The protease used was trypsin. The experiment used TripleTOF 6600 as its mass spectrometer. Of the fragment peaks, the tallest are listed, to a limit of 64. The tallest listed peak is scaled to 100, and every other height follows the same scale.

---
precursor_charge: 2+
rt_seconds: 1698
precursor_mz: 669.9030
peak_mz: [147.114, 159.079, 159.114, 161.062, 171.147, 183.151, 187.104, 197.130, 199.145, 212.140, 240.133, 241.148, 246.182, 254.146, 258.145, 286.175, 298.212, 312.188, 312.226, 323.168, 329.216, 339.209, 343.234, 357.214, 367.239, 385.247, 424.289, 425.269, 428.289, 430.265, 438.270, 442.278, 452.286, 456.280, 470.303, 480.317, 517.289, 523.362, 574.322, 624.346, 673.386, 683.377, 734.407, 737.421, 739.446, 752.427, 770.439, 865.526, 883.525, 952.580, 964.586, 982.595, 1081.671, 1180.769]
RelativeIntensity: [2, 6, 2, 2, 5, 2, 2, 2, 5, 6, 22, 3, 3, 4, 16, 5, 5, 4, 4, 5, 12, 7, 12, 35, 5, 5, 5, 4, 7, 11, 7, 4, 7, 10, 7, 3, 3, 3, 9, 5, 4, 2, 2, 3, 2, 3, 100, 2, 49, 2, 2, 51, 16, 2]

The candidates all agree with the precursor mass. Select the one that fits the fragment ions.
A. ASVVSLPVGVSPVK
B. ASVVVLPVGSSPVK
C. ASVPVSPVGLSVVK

ASVVVLPVGSSPVK, listed as B.

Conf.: 99%
Matched peaks:
ion	m/z
y1	147.114
b2	159.079
PV internal	197.130
VV internal	199.145
b3-18	240.133
y2	246.182
b3	258.145
SVV internal	286.175
VVV internal	298.212
VVL internal	312.226
a4	329.216
b4-18	339.209
y3	343.234
b4	357.214
SVVV internal	385.247
a5	428.289
y4	430.265
b5-18	438.270
b5	456.280
y5	517.289
y6	574.322
y7	673.386
y8-18	752.427
y8	770.439
y9-18	865.526
y9	883.525
y10-18	964.586
y10	982.595
y11	1081.671